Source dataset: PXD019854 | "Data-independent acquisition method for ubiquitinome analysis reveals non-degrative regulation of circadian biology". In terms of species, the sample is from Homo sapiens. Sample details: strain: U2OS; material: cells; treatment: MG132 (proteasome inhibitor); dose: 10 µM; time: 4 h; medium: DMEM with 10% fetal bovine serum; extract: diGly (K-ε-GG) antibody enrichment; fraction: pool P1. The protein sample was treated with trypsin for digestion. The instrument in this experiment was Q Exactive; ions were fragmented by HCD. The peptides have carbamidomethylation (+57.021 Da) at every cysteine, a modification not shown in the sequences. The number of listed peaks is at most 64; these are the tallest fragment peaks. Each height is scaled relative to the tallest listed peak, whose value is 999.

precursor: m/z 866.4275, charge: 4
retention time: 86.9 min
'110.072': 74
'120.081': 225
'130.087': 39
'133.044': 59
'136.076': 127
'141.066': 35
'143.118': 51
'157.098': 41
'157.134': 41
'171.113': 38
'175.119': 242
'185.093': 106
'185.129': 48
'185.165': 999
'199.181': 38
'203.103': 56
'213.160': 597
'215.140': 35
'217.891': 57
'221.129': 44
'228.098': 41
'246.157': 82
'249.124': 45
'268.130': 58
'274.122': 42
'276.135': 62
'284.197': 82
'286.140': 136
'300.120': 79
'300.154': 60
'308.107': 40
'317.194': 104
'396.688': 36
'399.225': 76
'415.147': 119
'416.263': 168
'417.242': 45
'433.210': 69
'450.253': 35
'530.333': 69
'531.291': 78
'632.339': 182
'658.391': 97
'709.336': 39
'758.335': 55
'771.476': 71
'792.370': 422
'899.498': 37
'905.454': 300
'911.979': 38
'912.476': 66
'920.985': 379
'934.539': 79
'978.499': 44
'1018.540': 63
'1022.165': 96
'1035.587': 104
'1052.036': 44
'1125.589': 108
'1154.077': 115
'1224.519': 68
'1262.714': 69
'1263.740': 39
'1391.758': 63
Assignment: VLADPSDDTK[GG]GFFDPNTHENLTYLQLLER
Confidence in the match: near certain
Calculated monoisotopic mass: 3461.6739 Da
Precursor error: +2.0 ppm
Intensity explained: 61%
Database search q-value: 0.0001
Organism: Homo sapiens
Observed mass: 3461.681 Da
Peak annotations:
- 175.119: y1
- 530.333: y4
- 658.391: y5
- 771.476: y6
- 934.539: y7
- 1035.587: y8
- 1262.714: y10
- 1391.758: y11
- 920.985: y15++
- 978.499: y16++
- 1052.036: y17++
- 1154.077: y19++
- 1022.165: y25+++
- 213.160: b2
- 284.197: b3
- 399.225: b4
- 911.979: y15-H2O++
- 912.476: y15-NH3++
- 185.165: a2
- 157.098: int(PS-CO)
- 157.134: int(LA-CO)
- 185.093: int(PS)
- 185.129: int(LA)
- 215.140: int(LT)
- 300.120: int(DPS)
- 415.147: int(DPSD)
- 758.335: int(PSDDTK[GG])
- 110.072: imm(H)
- 120.081: imm(F)
- 136.076: imm(Y)
Likely co-fragmented peptide: TTTFFQFCNADSGTLLCTDVAAR (3+), giving b2 203.103, y2 246.157, y3 317.194, y4 416.263, y5 531.291, y6 632.339, y7 792.370, y8 905.454, y9 1018.540